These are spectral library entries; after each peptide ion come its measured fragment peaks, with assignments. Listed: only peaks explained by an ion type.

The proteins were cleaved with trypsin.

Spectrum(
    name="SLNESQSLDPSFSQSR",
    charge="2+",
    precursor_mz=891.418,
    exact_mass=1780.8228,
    peak_mz=[120.078, 201.123, 477.243, 711.341, 808.395, 923.423, 1036.510, 1123.530, 1251.604, 1338.628],
    intensity=[7, 9, 7, 6, 100, 26, 15, 31, 20, 17],
    ann=["immonium F", "b2", "y4", "y6", "y7", "y8", "y9", "y10", "y11", "y12"]
)
Match probability: 98%

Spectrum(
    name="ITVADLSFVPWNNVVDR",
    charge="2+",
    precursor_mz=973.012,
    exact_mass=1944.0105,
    peak_mz=[120.080, 175.119, 197.128, 215.138, 235.108, 286.139, 290.145, 296.197, 387.190, 399.226, 482.261, 500.271, 716.367, 982.471, 999.501, 1098.565, 1245.634, 1332.672, 1445.756, 1560.794],
    intensity=[11, 11, 4, 6, 2, 4, 2, 10, 4, 2, 6, 7, 6, 5, 100, 26, 20, 30, 9, 7],
    ann=["immonium F", "y1", "b2-H2O", "b2", "internal SF", "internal VAD", "y2", "b3-H2O", "internal TVAD", "internal VADL", "b5-H2O", "b5", "y6", "y8-NH3", "y8", "y9", "y10", "y11", "y12", "y13"]
)
Match probability: 99%

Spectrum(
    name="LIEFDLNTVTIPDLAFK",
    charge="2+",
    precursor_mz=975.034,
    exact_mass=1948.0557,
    peak_mz=[120.081, 147.112, 199.178, 227.175, 243.135, 294.181, 326.172, 356.219, 365.221, 392.146, 397.206, 478.304, 505.228, 544.278, 593.328, 618.312, 690.383, 803.463, 904.516, 1003.585, 1104.627, 1201.645, 1218.674, 1331.751, 1446.775, 1593.832],
    intensity=[11, 8, 33, 24, 6, 10, 6, 15, 9, 10, 9, 11, 7, 8, 6, 15, 100, 14, 38, 21, 19, 8, 24, 9, 9, 6],
    ann=["immonium F", "y1", "a2", "b2", "internal IE", "y2", "internal IPD", "b3", "y3", "internal EFD", "internal PDLA", "y4", "internal IEFD", "internal PDLAF", "y5", "b5", "y6", "y7", "y8", "y9", "y10", "y11-NH3", "y11", "y12", "y13", "y14"]
)
Match probability: 99%

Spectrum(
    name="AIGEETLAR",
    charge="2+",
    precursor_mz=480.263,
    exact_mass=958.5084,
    peak_mz=[102.055, 157.133, 175.119, 185.128, 242.145, 460.290, 589.333, 718.372, 757.379, 775.396],
    intensity=[5, 53, 18, 10, 4, 7, 13, 7, 5, 100],
    ann=["immonium E", "a2", "y1", "b2", "b3", "y4", "y5", "y6", "y7-H2O", "y7"]
)
Match probability: 99%